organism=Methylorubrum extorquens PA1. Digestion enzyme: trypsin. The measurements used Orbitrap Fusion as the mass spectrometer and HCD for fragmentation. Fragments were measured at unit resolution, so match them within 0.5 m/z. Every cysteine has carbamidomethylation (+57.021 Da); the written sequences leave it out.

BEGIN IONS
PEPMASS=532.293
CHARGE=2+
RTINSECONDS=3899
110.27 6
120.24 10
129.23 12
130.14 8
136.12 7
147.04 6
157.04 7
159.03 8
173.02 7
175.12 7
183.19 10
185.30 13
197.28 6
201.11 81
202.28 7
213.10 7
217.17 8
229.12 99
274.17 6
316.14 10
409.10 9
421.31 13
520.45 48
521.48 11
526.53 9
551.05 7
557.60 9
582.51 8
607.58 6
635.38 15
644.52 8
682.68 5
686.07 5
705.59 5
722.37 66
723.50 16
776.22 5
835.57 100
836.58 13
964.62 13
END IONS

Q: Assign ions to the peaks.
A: y1 +R = 175.12 | y2 +V = 274.17 | y3 +F = 421.31 | y4 +V = 520.45 | y5 +D = 635.38 | y6 +S = 722.37 | y7 +L = 835.57 | y8 +E = 964.62 | b2 +VE = 229.12 | y1-H2O = 157.04 | y6-NH3 = 705.59 | a2 = 201.11 | imm(F) = 120.24 | y4 13C = 521.48 | y6 13C = 723.50 | y7 13C = 836.58

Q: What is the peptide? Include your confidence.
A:
1. VELSDVFVR, 99%

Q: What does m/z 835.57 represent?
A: m/z: 835.57 | Ion: y7 | Description: the last 7 residues (LSDVFVR), charge 1+

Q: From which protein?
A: 4-alpha-glucanotransferase (KEC54_15260, A0AAX3W919), residues 1016 to 1024; the same sequence is also encoded elsewhere (other genes: 1).

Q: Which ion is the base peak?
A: The ion at m/z 835.57 is y7, corresponding to the last 7 residues (LSDVFVR), charge 1+.

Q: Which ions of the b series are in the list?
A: b2.